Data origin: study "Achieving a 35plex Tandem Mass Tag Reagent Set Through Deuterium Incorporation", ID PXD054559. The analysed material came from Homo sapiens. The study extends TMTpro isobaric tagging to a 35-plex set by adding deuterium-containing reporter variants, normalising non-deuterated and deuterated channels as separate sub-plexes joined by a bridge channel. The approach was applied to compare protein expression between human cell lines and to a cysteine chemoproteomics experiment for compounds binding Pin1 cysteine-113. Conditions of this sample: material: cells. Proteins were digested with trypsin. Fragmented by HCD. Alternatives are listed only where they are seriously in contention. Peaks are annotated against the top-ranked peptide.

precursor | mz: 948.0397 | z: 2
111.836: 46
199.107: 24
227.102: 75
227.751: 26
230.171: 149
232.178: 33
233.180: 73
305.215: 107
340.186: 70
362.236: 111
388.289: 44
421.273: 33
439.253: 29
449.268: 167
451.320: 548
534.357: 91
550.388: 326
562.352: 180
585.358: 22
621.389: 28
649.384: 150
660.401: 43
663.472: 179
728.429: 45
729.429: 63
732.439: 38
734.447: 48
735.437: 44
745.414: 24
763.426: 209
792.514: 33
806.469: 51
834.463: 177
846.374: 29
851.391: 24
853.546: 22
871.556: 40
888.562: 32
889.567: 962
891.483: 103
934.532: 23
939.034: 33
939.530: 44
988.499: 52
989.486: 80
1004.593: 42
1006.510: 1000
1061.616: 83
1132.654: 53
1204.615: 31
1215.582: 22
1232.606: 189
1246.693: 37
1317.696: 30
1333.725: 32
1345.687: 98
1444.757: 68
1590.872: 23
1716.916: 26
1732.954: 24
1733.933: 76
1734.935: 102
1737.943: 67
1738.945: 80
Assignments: 451.320 (y(1) +K[TMTpro]) | 550.388 (y(2) +V) | 663.472 (y(3) +I) | 792.514 (y(4) +E) | 889.567 (y(5) +P) | 1004.593 (y(6) +D) | 1061.616 (y(7) +G) | 1132.654 (y(8) +A) | 1246.693 (y(9) +N) | 1333.725 (y(10) +S) | 362.236 (b(1) +[TMTpro]-G) | 449.268 (b(2) +S) | 562.352 (b(3) +L) | 649.384 (b(4) +S) | 763.426 (b(5) +N) | 834.463 (b(6) +A) | 891.483 (b(7) +G) | 1006.510 (b(8) +D) | 1232.606 (b(10) +PE) | 1345.687 (b(11) +I) | 1444.757 (b(12) +V) | 871.556 (y(5)-18) | 745.414 (b(5)-18) | 988.499 (b(8)-18) | 989.486 (b(8)-17) | 1215.582 (b(10)-17) | 421.273 (a(2)) | 534.357 (a(3)) | 621.389 (a(4)) | 806.469 (a(6)) | 1204.615 (a(10)) | 1317.696 (a(11)) | 939.034 (prec-18^2) | 939.530 (prec-17^2) | 199.107 (int. PE-28) | 227.102 (int. PE) | 340.186 (int. PEI) | 439.253 (int. PEIV) | 305.215 (cleaved tag)
Hits:
* [TMTpro]-GSLSNAGDPEIVK[TMTpro], probability 0.99
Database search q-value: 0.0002; From protein: Nardilysin (NRDC, O43847); Residues: 93-105; Species: Homo sapiens; Measured neutral mass: 1894.065 Da; Residues whose order the peaks leave open: none